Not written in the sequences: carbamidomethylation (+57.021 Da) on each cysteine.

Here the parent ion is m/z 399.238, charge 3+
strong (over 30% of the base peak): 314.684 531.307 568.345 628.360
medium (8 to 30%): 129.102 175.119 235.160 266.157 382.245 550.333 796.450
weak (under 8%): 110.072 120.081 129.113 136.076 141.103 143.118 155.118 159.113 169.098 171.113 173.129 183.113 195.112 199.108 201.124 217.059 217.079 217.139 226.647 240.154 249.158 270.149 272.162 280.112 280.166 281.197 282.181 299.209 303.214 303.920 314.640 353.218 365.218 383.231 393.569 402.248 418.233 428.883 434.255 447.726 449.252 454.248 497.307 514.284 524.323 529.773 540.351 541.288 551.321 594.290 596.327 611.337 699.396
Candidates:
1. KAVTPAPPMKR: 0.99
Elemental formula: C53H94N16O13S; Monoisotopic mass: 1194.6907 Da; Intensity explained: 79%; Bond coverage: 8 of 10; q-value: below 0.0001; Source protein: NADH dehydrogenase [ubiquinone] 1 alpha subcomplex subunit 7 (Ndufa7, Q9Z1P6); Location: 93-103; Species: Mus musculus; Stretches of unproven order: K1-V3
Ions assigned:
531.307 → y4
314.684 → y5²⁺
628.360 → y5
568.345 → b6
382.245 → b4-H2O
175.119 → y1
550.333 → b6-H2O
796.450 → y7
266.157 → y4²⁺
249.158 → b5²⁺
383.231 → b4-NH3
240.154 → b5-H2O²⁺
449.252 → y8²⁺
551.321 → b6-NH3
434.255 → y3
171.113 → internal AV
169.098 → internal PA
303.214 → y2
514.284 → y4-NH3
699.396 → y6
141.103 → b3-H2O²⁺
611.337 → y5-NH3
454.248 → internal PPMK
540.351 → a6
173.129 → internal VT-CO
183.113 → b2-NH3
199.108 → internal TP
201.124 → internal VT
299.209 → b3
282.181 → b3-NH3
281.197 → b3-H2O
272.162 → internal AVT
195.112 → internal PP
129.113 → imm R
497.307 → b5
143.118 → internal AV-CO

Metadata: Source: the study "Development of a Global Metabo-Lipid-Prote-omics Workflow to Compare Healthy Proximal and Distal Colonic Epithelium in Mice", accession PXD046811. The sample analysed here came from Mus musculus. Experimental condition: genotype: wild type; health: healthy. Digested with trypsin. Note that the data were acquired on Q Exactive HF-X with HCD fragmentation.